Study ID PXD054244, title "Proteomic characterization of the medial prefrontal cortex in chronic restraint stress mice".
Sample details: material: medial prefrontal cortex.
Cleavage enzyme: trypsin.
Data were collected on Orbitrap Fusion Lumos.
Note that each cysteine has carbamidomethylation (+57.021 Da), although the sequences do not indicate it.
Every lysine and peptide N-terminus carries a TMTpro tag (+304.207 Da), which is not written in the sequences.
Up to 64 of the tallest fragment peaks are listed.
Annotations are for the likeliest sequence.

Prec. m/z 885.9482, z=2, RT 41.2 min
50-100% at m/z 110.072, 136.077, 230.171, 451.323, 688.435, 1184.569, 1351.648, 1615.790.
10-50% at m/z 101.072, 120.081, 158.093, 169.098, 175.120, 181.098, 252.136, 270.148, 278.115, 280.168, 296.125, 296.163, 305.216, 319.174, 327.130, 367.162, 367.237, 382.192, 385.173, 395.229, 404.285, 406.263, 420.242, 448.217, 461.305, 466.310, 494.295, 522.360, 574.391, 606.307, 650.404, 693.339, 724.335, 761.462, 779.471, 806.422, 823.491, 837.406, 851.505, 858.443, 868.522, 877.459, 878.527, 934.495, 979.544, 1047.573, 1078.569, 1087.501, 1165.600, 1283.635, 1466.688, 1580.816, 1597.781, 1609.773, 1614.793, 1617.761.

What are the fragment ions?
{"175.120": "y1", "319.174": "y3", "448.217": "y4", "724.335": "y6", "837.406": "y7", "1078.569": "y9", "1165.600": "y10", "1351.648": "y12", "420.242": "b1", "606.307": "b3", "693.339": "b4", "806.422": "b5", "934.495": "b6", "1047.573": "b7", "158.093": "y1-NH3", "101.072": "immonium Q", "120.081": "immonium F", "305.216": "intact tag"}

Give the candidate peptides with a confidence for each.
DGESLQLFEEGSR (very high)